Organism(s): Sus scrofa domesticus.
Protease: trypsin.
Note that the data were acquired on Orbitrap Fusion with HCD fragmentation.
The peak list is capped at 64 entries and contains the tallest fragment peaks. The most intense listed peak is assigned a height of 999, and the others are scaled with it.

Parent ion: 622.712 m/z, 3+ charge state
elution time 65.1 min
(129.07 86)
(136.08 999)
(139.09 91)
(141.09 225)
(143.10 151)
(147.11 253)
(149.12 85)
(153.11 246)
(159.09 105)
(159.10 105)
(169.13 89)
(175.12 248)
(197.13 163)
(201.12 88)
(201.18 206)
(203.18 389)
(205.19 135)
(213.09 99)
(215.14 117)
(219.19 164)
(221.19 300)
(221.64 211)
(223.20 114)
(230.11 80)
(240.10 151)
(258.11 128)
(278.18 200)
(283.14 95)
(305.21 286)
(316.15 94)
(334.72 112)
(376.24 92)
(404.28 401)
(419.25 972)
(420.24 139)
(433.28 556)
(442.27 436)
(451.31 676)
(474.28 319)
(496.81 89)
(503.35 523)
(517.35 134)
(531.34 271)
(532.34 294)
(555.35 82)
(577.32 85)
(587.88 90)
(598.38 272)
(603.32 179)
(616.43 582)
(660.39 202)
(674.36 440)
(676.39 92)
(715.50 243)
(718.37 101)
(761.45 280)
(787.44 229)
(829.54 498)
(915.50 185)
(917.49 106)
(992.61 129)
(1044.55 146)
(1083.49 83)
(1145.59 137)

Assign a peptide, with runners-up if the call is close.
[iTRAQ8plex]-VVLVNYIYFK[iTRAQ8plex] - 0.99

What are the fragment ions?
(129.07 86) [?]
(136.08 999) [imm(Y)]
(139.09 91) [?]
(141.09 225) [?]
(143.10 151) [?]
(147.11 253) [?]
(149.12 85) [?]
(153.11 246) [?]
(159.09 105) [?]
(159.10 105) [?]
(169.13 89) [?]
(175.12 248) [?]
(197.13 163) [?]
(201.12 88) [?]
(201.18 206) [?]
(203.18 389) [?]
(205.19 135) [?]
(213.09 99) [?]
(215.14 117) [?]
(219.19 164) [?]
(221.19 300) [?]
(221.64 211) [?]
(223.20 114) [?]
(230.11 80) [?]
(240.10 151) [?]
(258.11 128) [?]
(278.18 200) [?]
(283.14 95) [?]
(305.21 286) [?]
(316.15 94) [?]
(334.72 112) [?]
(376.24 92) [?]
(404.28 401) [b1]
(419.25 972) [?]
(420.24 139) [?]
(433.28 556) [?]
(442.27 436) [?]
(451.31 676) [y1]
(474.28 319) [?]
(496.81 89) [?]
(503.35 523) [b2]
(517.35 134) [?]
(531.34 271) [?]
(532.34 294) [?]
(555.35 82) [?]
(577.32 85) [?]
(587.88 90) [?]
(598.38 272) [y2]
(603.32 179) [?]
(616.43 582) [b3]
(660.39 202) [?]
(674.36 440) [?]
(676.39 92) [?]
(715.50 243) [b4]
(718.37 101) [?]
(761.45 280) [y3]
(787.44 229) [?]
(829.54 498) [b5]
(915.50 185) [?]
(917.49 106) [?]
(992.61 129) [b6]
(1044.55 146) [?]
(1083.49 83) [?]
(1145.59 137) [?]

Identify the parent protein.
Alpha-1-antichymotrypsin 2 (SERPINA3-2, A0A8D1FDI9), residues 208 to 217; number of other genes with the same peptide: 20.